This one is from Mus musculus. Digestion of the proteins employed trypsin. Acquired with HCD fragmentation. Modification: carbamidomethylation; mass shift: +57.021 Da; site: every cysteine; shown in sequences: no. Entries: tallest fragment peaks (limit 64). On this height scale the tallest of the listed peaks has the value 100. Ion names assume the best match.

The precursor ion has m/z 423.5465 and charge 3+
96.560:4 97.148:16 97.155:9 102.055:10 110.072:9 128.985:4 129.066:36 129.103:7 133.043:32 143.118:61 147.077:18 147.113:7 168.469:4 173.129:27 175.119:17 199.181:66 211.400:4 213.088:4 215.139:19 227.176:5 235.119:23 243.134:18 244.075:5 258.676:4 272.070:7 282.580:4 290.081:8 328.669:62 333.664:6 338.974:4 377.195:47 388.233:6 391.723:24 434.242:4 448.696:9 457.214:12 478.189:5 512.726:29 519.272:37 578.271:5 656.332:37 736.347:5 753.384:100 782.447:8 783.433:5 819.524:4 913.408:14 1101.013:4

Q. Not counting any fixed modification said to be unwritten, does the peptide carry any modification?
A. No modification to report.

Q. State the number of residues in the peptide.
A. Residue count: 10.

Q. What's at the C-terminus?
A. Arginine, written R.

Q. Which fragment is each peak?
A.
y_1+ +R	175.119
y_3+ +NV	388.233
y_4+ +M	519.272
y_5+ +H	656.332
y_5++	328.669
y_6+ +P	753.384
y_6++	377.195
y_7+ +C	913.408
y_7++	457.214
y_9++ +LE	578.271
b_2+ +LL	227.176
y_7-NH3++	448.696
y_8-H2O++	512.726
a_2+	199.181
LE-CO internal	215.139
PH internal	235.119
LE internal	243.134
EC-H2O internal	272.070
EC internal	290.081
imm E	102.055
imm H	110.072
imm C(cam)	133.043

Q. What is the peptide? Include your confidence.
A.
1. LLECPHMNVR	confident, 99%